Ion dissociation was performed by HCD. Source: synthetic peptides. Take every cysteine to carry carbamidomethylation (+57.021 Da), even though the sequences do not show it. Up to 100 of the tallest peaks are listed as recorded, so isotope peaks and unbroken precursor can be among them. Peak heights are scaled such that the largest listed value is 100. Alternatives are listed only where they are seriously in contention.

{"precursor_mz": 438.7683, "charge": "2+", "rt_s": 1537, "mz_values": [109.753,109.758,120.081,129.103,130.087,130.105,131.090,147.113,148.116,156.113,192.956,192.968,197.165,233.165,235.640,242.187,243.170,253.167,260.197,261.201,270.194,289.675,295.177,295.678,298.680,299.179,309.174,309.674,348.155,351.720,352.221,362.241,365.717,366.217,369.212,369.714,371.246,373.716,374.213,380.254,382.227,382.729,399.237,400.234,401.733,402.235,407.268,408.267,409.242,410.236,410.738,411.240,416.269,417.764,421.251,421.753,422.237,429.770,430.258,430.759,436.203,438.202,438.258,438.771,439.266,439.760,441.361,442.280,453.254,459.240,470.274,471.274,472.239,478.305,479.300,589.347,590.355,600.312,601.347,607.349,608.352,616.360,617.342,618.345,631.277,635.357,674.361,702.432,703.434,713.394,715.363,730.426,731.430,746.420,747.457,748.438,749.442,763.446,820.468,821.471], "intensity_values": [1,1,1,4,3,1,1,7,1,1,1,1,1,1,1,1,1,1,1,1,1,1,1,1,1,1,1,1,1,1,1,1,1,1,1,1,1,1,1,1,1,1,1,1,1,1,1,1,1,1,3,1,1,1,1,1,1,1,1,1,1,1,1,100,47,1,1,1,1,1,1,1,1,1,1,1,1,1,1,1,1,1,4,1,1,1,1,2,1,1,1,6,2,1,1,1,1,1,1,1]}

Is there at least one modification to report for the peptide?
None.

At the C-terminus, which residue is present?
Residue: lysine (K).

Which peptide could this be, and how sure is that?
LREAFLK 99%

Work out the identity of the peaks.
precursor++ 438.771, y1 147.113, b6 730.426, y1-H2O 129.103, b5 617.342, y1-NH3 130.087, b6 13C 731.430, a6 702.432, y2 260.197, precursor-NH3++ 430.258, b5 13C 618.345, b4 470.274, precursor-NH3++ 13C 430.759, a6 13C 703.434, a5 589.347, b2-NH3 253.167, immonium F 120.081, y2-H2O 242.187, b3 399.237, y1 13C 148.116, b5++ 309.174, y5 607.349, y4 478.305, b2 270.194, y1-H2O 13C 130.105, y3 407.268, y6-NH3++ 373.716, y2 13C 261.201, b6++ 365.717, b4 13C 471.274, y6++ 382.227, y1-NH3 13C 131.090, a5 13C 590.355, y5 13C 608.352, b5-NH3 600.312, b5++ 13C 309.674, y2-NH3 243.170, y6-NH3 746.420, a3 371.246, a4 442.280, b4++ 235.640, b6-NH3 713.394, y6++ 13C 382.729, y6-NH3++ 13C 374.213, int(EAF) 348.155, y6 763.446, b6++ 13C 366.217

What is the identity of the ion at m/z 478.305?
The peak at m/z 478.305 belongs to y4, i.e. the last 4 residues (AFLK), charge 1+.

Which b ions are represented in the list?
b2, b3, b4, b5 and b6.

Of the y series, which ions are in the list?
y1, y2, y3, y4, y5 and y6.